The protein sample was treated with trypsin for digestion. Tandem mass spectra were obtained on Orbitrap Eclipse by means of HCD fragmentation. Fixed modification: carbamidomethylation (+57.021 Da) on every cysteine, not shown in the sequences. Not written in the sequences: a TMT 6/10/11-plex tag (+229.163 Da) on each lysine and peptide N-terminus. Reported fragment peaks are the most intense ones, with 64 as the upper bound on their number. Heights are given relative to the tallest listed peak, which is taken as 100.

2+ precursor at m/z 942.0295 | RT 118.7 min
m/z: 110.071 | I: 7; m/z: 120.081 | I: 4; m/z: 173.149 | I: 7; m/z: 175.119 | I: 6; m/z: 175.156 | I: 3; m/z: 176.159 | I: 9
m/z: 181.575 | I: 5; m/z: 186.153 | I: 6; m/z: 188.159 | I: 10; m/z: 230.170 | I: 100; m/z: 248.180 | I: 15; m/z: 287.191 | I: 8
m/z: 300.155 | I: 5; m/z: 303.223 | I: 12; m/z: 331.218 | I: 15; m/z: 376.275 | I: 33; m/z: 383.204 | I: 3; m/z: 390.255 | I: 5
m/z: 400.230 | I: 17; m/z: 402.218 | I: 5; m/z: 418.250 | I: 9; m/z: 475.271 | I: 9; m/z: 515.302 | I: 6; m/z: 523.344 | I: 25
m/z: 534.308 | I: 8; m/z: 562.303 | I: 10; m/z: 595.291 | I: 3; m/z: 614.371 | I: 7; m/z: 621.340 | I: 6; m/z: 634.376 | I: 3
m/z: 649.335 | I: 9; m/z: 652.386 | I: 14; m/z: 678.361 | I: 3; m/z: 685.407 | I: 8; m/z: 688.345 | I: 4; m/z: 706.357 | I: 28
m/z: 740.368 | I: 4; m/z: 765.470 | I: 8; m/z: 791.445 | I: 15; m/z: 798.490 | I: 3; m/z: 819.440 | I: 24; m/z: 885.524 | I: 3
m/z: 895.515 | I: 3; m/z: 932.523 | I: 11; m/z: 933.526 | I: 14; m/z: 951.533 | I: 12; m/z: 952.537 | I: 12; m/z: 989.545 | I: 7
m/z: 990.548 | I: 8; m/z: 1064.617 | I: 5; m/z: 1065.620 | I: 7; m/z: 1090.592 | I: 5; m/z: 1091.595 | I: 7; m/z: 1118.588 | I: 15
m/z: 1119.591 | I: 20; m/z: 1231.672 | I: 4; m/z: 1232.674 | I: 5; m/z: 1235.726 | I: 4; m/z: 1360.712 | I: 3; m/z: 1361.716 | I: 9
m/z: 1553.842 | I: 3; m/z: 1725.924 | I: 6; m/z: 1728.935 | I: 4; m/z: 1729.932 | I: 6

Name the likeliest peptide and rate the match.
TSGSSGLLGEIEFK
ID confidence: 99%
Other candidates: none in contention

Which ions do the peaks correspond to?
immonium F = 120.081 | whole tag = 230.170 | internal LGE = 300.155 | a1 = 303.223 | b1 = 331.218 | y1 = 376.275 | a2 = 390.255 | b2 = 418.250 | b3 = 475.271 | y2 = 523.344 | a4 = 534.308 | b4 = 562.303 | a5 = 621.340 | y3-H2O = 634.376 | b5 = 649.335 | y3 = 652.386 | a6 = 678.361 | b6-H2O = 688.345 | b6 = 706.357 | y4 = 765.470 | a7 = 791.445 | b7 = 819.440 | b8 = 932.523 | y6 = 951.533 | y6 isotope = 952.537 | b9 = 989.545 | b9 isotope = 990.548 | y7 = 1064.617 | a10 = 1090.592 | a10 isotope = 1091.595 | b10 = 1118.588 | b10 isotope = 1119.591 | b11 = 1231.672 | b11 isotope = 1232.674 | b12 = 1360.712

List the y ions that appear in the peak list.
y1, y2, y3, y4, y6 and y7.